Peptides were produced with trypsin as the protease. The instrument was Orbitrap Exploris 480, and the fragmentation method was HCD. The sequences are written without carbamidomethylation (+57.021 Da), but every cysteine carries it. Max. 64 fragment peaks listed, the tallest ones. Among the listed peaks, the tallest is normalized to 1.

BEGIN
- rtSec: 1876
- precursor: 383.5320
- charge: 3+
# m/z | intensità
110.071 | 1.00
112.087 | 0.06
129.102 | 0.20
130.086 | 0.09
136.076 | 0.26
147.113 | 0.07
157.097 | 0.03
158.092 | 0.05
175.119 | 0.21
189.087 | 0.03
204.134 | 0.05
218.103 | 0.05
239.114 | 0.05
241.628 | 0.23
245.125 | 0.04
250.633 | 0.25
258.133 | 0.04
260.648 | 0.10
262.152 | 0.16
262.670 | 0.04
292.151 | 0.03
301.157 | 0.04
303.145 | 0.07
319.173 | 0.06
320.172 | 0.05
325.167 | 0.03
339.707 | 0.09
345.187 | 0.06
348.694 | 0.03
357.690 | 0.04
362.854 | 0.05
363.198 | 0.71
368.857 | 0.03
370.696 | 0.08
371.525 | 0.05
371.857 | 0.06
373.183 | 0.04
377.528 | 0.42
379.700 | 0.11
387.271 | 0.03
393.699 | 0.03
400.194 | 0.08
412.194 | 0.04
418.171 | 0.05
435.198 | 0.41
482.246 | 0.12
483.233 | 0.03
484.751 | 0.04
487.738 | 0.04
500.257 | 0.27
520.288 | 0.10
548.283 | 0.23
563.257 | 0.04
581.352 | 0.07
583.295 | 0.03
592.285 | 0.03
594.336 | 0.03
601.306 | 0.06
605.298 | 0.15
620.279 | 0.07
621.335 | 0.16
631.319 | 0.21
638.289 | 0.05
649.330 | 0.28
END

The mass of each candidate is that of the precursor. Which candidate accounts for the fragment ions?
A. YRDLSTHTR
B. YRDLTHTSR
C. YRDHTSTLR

B fits best. Matching b and y ions: 8 for A, 15 for B and 5 for C.

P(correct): 0.99
Labelled peaks:
110.071	immonium H
112.087	immonium R-NH3
136.076	immonium Y
158.092	y1-NH3
175.119	y1
189.087	int. TS
218.103	b3++
239.114	int. TH
241.628	y4-H2O++
245.125	y2-NH3
250.633	y4++
262.152	y2
292.151	y5-H2O++
301.157	y5++
303.145	b2-NH3
320.172	b2
325.167	b5++
345.187	y3-H2O
348.694	y6-H2O++
363.198	y3
377.528	p-H2O+++
393.699	b6++
418.171	b3-NH3
435.198	b3
482.246	y4-H2O
483.233	y4-NH3
484.751	y8-NH3++
487.738	b8++
500.257	y4
520.288	a4
548.283	b4
583.295	y5-H2O
601.306	y5
621.335	a5
631.319	b5-H2O
649.330	b5